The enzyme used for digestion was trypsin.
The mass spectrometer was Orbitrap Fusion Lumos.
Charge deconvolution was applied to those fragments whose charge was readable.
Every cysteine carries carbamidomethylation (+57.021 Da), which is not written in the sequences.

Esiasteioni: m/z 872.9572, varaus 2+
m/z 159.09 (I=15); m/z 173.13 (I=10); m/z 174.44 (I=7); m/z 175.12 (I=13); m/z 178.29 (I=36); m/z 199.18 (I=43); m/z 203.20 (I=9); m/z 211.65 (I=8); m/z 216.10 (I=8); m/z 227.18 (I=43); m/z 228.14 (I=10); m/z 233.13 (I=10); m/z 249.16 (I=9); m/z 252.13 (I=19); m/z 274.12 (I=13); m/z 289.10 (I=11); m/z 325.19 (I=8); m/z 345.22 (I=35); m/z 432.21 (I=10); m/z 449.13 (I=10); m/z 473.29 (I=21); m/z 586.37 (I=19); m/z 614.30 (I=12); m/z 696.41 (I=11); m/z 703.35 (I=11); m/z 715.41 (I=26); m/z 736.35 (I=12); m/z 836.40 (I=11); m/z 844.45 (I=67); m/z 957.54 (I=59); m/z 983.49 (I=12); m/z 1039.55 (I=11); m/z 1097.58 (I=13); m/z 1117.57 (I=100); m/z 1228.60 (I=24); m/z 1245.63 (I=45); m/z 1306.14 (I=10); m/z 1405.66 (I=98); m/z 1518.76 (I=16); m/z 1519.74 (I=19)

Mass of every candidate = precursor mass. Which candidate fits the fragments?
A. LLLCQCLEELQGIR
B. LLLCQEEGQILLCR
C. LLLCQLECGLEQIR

Which one? A, LLLCQCLEELQGIR. Matched b and y ions stand at 11 for A, 6 for B and 7 for C.

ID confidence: 99%
Ion assignments:
175.12 y1
199.18 a2
227.18 b2
274.12 int(LC)
289.10 int(CQ)
345.22 y3
449.13 int(CQC)
473.29 y4
586.37 y5
715.41 y6
844.45 y7
957.54 y8
1117.57 y9
1228.60 y10-17
1245.63 y10
1405.66 y11